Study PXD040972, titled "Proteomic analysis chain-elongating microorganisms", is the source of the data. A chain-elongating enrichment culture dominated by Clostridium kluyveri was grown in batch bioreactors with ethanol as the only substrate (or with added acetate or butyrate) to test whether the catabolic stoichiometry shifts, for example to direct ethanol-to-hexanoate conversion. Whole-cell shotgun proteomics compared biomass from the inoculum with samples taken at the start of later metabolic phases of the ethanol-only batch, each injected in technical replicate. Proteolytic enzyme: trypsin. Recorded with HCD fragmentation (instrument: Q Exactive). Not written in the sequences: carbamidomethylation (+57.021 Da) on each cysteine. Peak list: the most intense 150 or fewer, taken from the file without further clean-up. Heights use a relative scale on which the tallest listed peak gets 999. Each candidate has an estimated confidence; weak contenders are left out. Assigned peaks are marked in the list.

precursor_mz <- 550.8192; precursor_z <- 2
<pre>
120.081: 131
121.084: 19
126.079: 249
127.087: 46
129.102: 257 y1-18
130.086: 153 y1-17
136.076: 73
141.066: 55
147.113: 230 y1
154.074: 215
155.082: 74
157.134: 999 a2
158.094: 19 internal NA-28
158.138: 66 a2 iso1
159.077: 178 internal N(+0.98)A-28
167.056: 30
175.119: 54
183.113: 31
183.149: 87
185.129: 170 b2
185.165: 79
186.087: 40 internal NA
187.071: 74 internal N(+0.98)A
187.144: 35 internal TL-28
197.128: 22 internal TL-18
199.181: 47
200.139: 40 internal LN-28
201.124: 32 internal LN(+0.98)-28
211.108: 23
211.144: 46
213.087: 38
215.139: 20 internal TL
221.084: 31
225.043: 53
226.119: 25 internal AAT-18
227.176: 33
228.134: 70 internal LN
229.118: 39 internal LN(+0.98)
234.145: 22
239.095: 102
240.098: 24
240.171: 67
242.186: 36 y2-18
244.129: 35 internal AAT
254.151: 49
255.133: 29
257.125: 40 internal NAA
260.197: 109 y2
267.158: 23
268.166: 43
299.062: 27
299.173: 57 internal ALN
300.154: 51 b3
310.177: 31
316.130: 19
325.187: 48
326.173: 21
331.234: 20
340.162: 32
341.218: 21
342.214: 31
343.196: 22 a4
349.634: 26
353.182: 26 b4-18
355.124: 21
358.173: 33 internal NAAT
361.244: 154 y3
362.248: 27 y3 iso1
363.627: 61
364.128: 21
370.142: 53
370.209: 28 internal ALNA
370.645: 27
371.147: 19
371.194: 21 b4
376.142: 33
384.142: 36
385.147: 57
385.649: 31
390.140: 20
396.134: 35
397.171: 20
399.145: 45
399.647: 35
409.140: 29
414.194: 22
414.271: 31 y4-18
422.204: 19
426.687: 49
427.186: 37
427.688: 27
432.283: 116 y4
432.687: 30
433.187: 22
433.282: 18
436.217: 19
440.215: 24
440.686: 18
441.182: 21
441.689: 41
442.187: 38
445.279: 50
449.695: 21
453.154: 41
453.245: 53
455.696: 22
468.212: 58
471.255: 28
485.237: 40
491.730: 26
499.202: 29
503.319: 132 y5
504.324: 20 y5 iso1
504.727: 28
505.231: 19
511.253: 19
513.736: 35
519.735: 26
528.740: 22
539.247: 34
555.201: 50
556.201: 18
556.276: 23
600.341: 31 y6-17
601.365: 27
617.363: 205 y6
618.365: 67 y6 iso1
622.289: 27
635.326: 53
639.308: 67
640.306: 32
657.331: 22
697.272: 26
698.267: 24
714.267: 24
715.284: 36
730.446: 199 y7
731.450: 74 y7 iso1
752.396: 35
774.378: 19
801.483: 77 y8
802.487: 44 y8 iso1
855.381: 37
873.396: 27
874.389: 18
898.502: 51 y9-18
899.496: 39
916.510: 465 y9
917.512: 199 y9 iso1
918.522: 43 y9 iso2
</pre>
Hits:
1. ALN(+0.98)ALNAATLK | confident
Elemental formula: C48H85N13O16
Monoisotopic mass: 1099.6237 Da
Share of listed intensity explained: 54%
Bonds covered: 9 of 10
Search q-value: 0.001
Measured neutral mass: 1099.624 Da
Order taken from the database: A1-L2